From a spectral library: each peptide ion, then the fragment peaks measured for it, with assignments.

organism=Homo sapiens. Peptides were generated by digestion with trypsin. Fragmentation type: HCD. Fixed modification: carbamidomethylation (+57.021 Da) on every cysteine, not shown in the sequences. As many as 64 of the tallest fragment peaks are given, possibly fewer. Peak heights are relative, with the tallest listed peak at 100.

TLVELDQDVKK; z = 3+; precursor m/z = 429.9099
101.071[14.5] "Q immonium"; 102.055[5.2] "E immonium"; 110.071[3.0]; 120.081[7.1];
129.066[2.2]; 129.102[20.6] "y1-H2O"; 130.065[5.9]; 130.086[8.2] "y1-NH3";
136.075[3.9]; 142.122[4.0]; 143.117[7.3]; 145.060[1.9];
147.112[12.8] "y1"; 159.091[7.4]; 167.055[2.4]; 169.133[4.0];
170.059[5.3]; 173.128[2.5]; 175.118[6.6]; 183.112[2.1];
185.164[9.0] "internal LV-CO"; 187.144[100.0] "a2"; 197.127[5.8] "b2-H2O"; 200.139[3.1];
201.123[30.2] "internal VE-CO"; 208.953[3.6]; 213.159[3.3] "internal LV"; 215.138[26.0] "b2";
225.098[3.9]; 225.122[2.6]; 228.169[2.4] "internal VK"; 229.117[26.0] "internal VE";
244.092[3.1] "internal DQ"; 257.196[2.3] "y2-H2O"; 275.207[8.8] "y2"; 300.671[1.9] "y5-NH3++";
304.161[2.0]; 317.192[2.9]; 359.027[4.0]; 359.118[5.0] "internal DQD";
360.028[10.1]; 361.025[3.7]; 365.184[1.9]; 366.697[1.9] "y6++";
374.274[5.1] "y3"; 423.238[4.7] "y7++"; 458.184[2.8] "internal DQDV"; 472.201[2.6] "internal LDQD";
478.756[9.7] "y8-H2O++"; 487.761[4.0] "y8++"; 489.303[5.0] "y4"; 526.248[2.1];
528.249[2.9]; 537.295[4.4] "y9++"; 571.270[2.4]; 583.231[2.1];
600.335[4.0] "y5-NH3"; 617.360[7.2] "y5"; 632.361[2.6]; 730.444[2.1];
732.386[16.1] "y6"; 845.469[22.1] "y7"; 956.502[2.7] "y8-H2O"; 974.511[10.1] "y8"
Match confidence: 0.99

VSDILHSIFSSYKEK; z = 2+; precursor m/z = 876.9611
101.071[15.7]; 102.055[10.2] "E immonium"; 110.072[50.2] "H immonium"; 120.081[19.4] "F immonium";
129.102[100.0] "y1-H2O"; 130.065[9.7]; 130.086[12.5] "y1-NH3"; 136.076[39.6] "Y immonium";
138.055[8.1]; 147.113[22.5] "y1"; 159.092[28.1]; 171.113[9.2];
173.129[17.8] "internal SI-CO"; 175.119[22.0]; 201.123[32.2] "internal SI"; 225.099[10.4] "internal HS";
229.117[11.7] "internal DI"; 240.134[12.6]; 244.165[16.0]; 251.150[12.6] "internal LH";
258.145[26.2] "y2-H2O"; 276.155[20.6] "y2"; 284.124[20.3] "b3-H2O"; 302.135[55.6] "b3";
316.150[13.3] "internal SDI"; 337.150[8.3]; 387.224[39.9] "y3-NH3"; 404.251[20.5] "y3";
415.219[36.4] "b4"; 429.234[15.5] "internal SDIL"; 528.306[12.6] "b5"; 566.294[9.3];
567.311[10.7] "y4"; 604.307[9.3] "y10-H2O++"; 613.313[32.3] "y10++"; 637.368[15.7] "a6";
654.343[11.2] "y5"; 665.361[31.3] "b6"; 669.859[11.0] "y11++"; 726.396[15.0] "y12++";
734.386[9.1] "b7-H2O"; 741.381[19.6] "y6"; 742.359[7.9]; 752.395[23.0] "b7";
794.903[8.5] "b14-H2O++"; 803.905[18.1] "b14++"; 827.429[16.6] "y14++"; 847.466[14.9] "b8-H2O";
865.477[10.9] "b8"; 867.957[26.7] "parent-H2O++"; 888.445[34.3] "y7"; 942.445[13.1];
1001.527[23.5] "y8"; 1012.553[13.0] "b9"; 1061.501[10.8]; 1070.540[7.7] "y9-H2O";
1088.563[67.9] "y9"; 1114.509[9.9]; 1120.573[7.8]; 1168.589[9.8] "b11-H2O";
1207.604[9.2] "y10-H2O"; 1225.621[66.2] "y10"; 1331.658[10.9] "b12-H2O"; 1338.702[22.5] "y11"
Match confidence: 0.99

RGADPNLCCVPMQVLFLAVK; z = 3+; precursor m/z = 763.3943
101.071[10.4] "Q immonium"; 102.055[16.8]; 110.071[53.3]; 120.081[69.3] "F immonium";
129.102[94.6] "y1-H2O"; 130.065[31.7]; 130.086[13.1] "y1-NH3"; 133.043[78.8] "C(cam) immonium";
136.075[73.2]; 143.117[27.0] "internal AV-CO"; 147.113[32.6] "y1"; 159.091[16.5];
169.133[15.0]; 171.113[12.6] "internal AV"; 175.119[13.4]; 199.107[12.8];
199.180[9.8]; 201.105[27.2] "internal PM-CO"; 201.123[17.0]; 227.102[9.3];
228.133[9.9] "internal NL"; 229.099[9.8] "internal PM"; 277.155[9.3]; 306.148[12.6] "b6++";
327.169[10.0]; 328.149[14.4]; 357.158[34.3] "internal CVP"; 362.691[84.4] "b7++";
400.194[100.0] "b4"; 423.195[10.0]; 427.217[12.5]; 456.224[28.6] "internal VPMQ";
469.252[12.0]; 569.319[9.1]; 573.337[28.8] "y10++"; 577.373[10.2] "y5";
611.289[92.7] "b6"; 690.448[15.9] "y6"; 697.367[9.7]; 698.368[10.6];
716.377[34.0] "internal PMQVLF"; 724.366[38.2] "b7"; 725.379[13.4]; 789.525[15.6] "y7";
793.384[12.6]; 853.436[8.7]; 884.406[15.2] "b8"; 900.504[16.3];
917.579[11.9] "y8"; 941.477[11.5]; 953.425[54.1]; 954.411[14.9];
968.469[28.7]; 1004.468[9.9]; 1044.425[27.7] "b9"; 1066.529[10.2] "y19++";
1115.490[30.6]; 1143.484[36.4] "b10"; 1145.681[98.2] "y10"; 1147.672[12.6];
1244.725[9.3] "y11"; 1763.460[10.0]; 1806.593[11.0]; 2052.817[10.5]
Match confidence: 0.99

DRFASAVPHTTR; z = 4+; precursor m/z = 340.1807
102.055[6.4]; 103.055[6.8]; 110.072[57.0] "H immonium"; 112.087[6.4] "R-NH3 immonium";
120.081[100.0] "F immonium"; 129.102[27.4]; 130.087[18.4]; 131.081[10.0] "internal AS-CO";
136.076[27.7]; 138.066[5.7]; 143.118[13.2]; 147.113[28.1];
155.118[5.4]; 158.092[5.6] "y1-NH3"; 159.077[15.1] "internal AS"; 166.061[9.6];
169.134[6.4] "internal VP-CO"; 173.129[5.8]; 175.119[33.0] "y1"; 195.087[6.7];
197.129[11.0] "internal VP"; 207.126[4.9] "internal PH-CO"; 212.101[4.9]; 221.104[4.8];
235.120[20.4] "internal PH"; 237.134[6.7]; 248.635[5.0] "y4-H2O++"; 249.098[8.5];
255.109[36.1] "b2-NH3"; 257.640[14.9] "y4++"; 258.146[5.1] "internal SAV"; 262.140[12.1];
267.108[6.6]; 272.136[47.2] "b2"; 272.171[5.2]; 276.169[4.8] "y2";
278.125[5.8]; 288.203[10.0]; 296.135[9.6]; 297.161[8.5] "y5-H2O++";
306.167[24.3] "y5++"; 322.150[9.7]; 336.203[6.7]; 364.126[5.2];
369.225[10.2]; 377.215[29.0] "y3"; 387.273[6.3]; 391.209[16.0] "a3";
409.208[11.9]; 416.298[9.9]; 419.203[33.9] "b3"; 462.247[8.7] "a4";
479.153[12.2]; 490.241[14.2] "b4"; 496.269[6.7]; 497.161[7.1];
497.324[7.2]; 514.273[22.4] "y4"; 515.283[5.9]; 516.317[6.6];
531.330[9.1]; 567.312[5.0]; 579.281[5.4]; 611.326[56.5] "y5"
Match confidence: 0.99

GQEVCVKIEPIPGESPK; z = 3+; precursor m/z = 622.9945
129.066[15.4]; 129.103[38.9] "y1-H2O"; 130.087[9.9] "y1-NH3"; 133.043[7.3] "C(cam) immonium";
136.076[12.9]; 141.066[7.2]; 147.113[15.1] "y1"; 152.034[10.0];
155.081[5.5]; 159.092[8.2]; 169.061[24.9] "b2-NH3"; 169.133[9.1];
173.129[10.2]; 175.119[13.6]; 183.113[7.7]; 183.150[14.1];
186.088[35.0] "b2"; 187.144[16.4]; 195.087[6.4]; 197.129[6.1];
201.123[14.0]; 211.144[5.8]; 215.139[9.1]; 217.082[5.7];
226.155[5.6] "y2-H2O"; 227.103[8.0]; 230.112[6.2]; 232.111[8.0];
240.098[6.4]; 244.166[19.7] "y2"; 260.107[10.5]; 298.103[7.6] "b3-NH3";
301.188[10.9]; 307.660[7.2] "y6++"; 315.130[13.2] "b3"; 331.198[13.4] "y3";
371.151[13.1]; 389.148[7.4] "internal EVC"; 428.263[8.8]; 476.224[26.2];
517.262[8.5] "y5"; 540.262[6.8]; 575.332[9.9]; 577.309[8.2];
595.300[18.1]; 614.315[100.0] "y6"; 641.310[14.2]; 724.383[9.1];
727.392[9.5]; 729.400[7.9]; 788.377[14.4]; 805.434[8.5];
824.453[28.1] "y8"; 852.443[14.8]; 913.501[16.4]; 916.436[6.4];
953.498[9.9] "y9"; 1030.500[13.0]; 1043.530[5.7] "b9"; 1066.580[9.1] "y10";
1068.545[7.8]; 1107.617[5.1]; 1132.512[6.2]; 1194.674[5.4] "y11"
Match confidence: 0.99